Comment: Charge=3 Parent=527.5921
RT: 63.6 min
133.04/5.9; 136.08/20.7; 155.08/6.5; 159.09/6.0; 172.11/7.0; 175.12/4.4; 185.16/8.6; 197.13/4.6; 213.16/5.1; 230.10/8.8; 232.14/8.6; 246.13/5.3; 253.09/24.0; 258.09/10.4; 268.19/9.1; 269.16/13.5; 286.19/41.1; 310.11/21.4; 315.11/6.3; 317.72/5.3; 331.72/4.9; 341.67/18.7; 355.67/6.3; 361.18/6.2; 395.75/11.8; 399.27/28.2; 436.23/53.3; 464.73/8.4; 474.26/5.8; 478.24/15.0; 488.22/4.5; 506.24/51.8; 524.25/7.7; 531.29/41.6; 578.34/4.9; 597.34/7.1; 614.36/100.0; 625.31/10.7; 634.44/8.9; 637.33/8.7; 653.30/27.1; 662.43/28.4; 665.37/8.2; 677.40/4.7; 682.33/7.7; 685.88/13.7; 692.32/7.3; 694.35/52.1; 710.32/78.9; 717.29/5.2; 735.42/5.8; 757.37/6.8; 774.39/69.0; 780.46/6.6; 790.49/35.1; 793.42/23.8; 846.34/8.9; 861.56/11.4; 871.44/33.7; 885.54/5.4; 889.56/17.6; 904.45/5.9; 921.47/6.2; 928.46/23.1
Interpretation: DHGPVFGPC[+57.0215]SQLPR[+14.0157] - 0.85
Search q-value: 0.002
Measured neutral mass: 1579.754 Da
Stretches of unproven order: D1-H2, P4-V5, S10-Q11, P13-R14
Fragment matches: Imm-C(cam) 133.04; int. GP 155.08; y1-NH3 172.11; int. PV 197.13; int. PC[+57.0215]-CO 230.10; b2 253.09; int. PC[+57.0215] 258.09; y2-NH3 269.16; y2 286.19; b3 310.11; int. GPC[+57.0215] 315.11; b7^2 355.67; y3 399.27; y7^2 436.23; y8^2 464.73; a5 478.24; b5-H2O 488.22; b5 506.24; y5-NH3 597.34; y5 614.36; a6 625.31; b6 653.30; a7 682.33; b7-H2O 692.32; b7 710.32; y6-NH3 757.37; y6 774.39; y7 871.44; y8 928.46

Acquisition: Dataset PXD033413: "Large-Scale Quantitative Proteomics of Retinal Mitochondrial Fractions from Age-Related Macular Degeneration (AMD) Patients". The sample was prepared from Homo sapiens. The sample: material: retinal pigment epithelium, organelle-enriched fraction; clinical group: early AMD (Minnesota Grading System stage 2). Proteolysis was carried out with trypsin. The mass spectrometer was Orbitrap Fusion Lumos.